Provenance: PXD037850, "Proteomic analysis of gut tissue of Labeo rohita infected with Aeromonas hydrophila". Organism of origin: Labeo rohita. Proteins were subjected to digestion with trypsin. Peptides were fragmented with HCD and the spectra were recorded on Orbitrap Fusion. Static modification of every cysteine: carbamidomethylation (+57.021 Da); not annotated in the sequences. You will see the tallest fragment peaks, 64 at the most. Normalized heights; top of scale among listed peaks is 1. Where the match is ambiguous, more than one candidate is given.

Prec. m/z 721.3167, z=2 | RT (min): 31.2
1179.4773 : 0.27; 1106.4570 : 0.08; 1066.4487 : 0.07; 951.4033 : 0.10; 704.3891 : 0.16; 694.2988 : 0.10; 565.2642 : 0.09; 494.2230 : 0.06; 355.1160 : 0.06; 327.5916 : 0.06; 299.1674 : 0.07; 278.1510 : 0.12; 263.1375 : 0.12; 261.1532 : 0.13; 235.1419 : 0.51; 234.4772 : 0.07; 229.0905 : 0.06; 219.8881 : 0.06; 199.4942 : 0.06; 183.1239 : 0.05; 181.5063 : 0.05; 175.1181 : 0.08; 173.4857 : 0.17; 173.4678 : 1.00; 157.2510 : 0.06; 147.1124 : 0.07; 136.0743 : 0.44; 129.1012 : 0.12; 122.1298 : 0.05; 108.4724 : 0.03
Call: YVNNQEEATDMK
Estimated confidence: 99%
Chemical formula: C59H92N16O24S; Calculated mass: 1440.6191 Da; Error: -0.2 ppm; Matched intensity: 48%; Cleavages seen: 7 of 11; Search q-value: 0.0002; Observed mass: 1440.619 Da; Order not shown by the fragments: Y1-V2, Q5-E6, T9-D10
Fragment assignments:
y1-H2O 129.10
imm Y 136.07
y1 147.11
internal-NN 229.09
a2 235.14
b2 263.14
y2 278.15
y4 494.22
y5 565.26
y6 694.30
y8 951.40
y10 1179.48